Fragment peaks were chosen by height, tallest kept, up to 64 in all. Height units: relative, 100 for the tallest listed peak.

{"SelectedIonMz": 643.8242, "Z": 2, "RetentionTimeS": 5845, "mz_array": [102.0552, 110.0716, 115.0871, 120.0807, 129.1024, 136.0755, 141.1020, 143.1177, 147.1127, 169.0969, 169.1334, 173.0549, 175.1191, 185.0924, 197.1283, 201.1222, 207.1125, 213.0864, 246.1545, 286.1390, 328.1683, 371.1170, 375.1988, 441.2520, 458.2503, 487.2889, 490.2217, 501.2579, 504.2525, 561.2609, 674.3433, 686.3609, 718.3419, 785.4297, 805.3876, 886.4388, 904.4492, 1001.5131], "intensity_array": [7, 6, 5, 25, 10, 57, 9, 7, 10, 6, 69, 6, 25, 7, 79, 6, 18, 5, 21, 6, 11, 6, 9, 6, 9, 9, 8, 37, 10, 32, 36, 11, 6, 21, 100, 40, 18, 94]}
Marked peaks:
mz,ion
102.0552,E immonium
169.1334,int PV-28
173.0549,b2
175.1191,y1
197.1283,int PV
246.1545,y2
286.1390,b3
328.1683,int PVM
375.1988,y3
441.2520,int IPVM
490.2217,y4
501.2579,y9^2+
561.2609,y5
674.3433,y6
805.3876,y7
886.4388,y8-18
904.4492,y8
1001.5131,y9
Top hit: DGIPVMLADEAR
How sure: 99%
Mods: none; Molecular formula: C54H91N15O19S; Share of listed intensity explained: 71%; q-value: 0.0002; Observed mass: 1285.634 Da; Residues the ladder does not order: D1-G2

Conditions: Protease: trypsin. The instrument in this experiment was Q Exactive HF; ions were fragmented by HCD.